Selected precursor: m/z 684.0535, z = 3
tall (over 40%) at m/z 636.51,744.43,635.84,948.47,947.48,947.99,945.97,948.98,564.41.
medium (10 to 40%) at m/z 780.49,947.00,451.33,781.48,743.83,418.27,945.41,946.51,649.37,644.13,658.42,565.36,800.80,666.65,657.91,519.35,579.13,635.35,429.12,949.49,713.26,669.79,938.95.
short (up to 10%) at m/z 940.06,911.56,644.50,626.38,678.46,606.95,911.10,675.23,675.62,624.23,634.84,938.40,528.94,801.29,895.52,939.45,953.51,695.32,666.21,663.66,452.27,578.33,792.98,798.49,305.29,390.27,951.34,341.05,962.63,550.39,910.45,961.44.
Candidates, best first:
#1 [TMTpro]-LRETFGFDTDLK[TMTpro] (99%)
Mods: a TMTpro tag on the N-terminus and a TMTpro tag on K12; Molecular formula: C81[13C]14H150N18[15N]4O27; Calculated mass: 2049.1392 Da; Mass error: -0.3 ppm; Source protein: Nickel uptake regulation protein NUR / Ferric uptake regulation protein FUR (KY5_3784c, A0A291QAY9); Protein positions: 121-132; Protein's organism: Streptomyces formicae; Precursor neutral mass: 2049.139 Da; Stretches of unproven order: R2-F5, G6-F7, T9-D10
Peak annotations:
451.33  y1+
564.41  y2+
780.49  y4+
895.52  y5+
550.39  y7++
418.27  b1+
578.33  b7++
635.84  b8++
743.83  b10++
800.80  b11++
390.27  a1+
452.27  y1+ M+1
565.36  y2+ M+1
781.48  y4+ M+1

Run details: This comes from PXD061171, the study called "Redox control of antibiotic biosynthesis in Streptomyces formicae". The sample was taken from Streptomyces formicae. Sample details: material: whole-cell biomass; medium: SFM agar; time: 5 days growth. Protein cleavage by trypsin. For these measurements the instrument was Orbitrap Eclipse and fragmentation was done by CID. Fragments were measured at unit resolution, so match them within 0.5 m/z.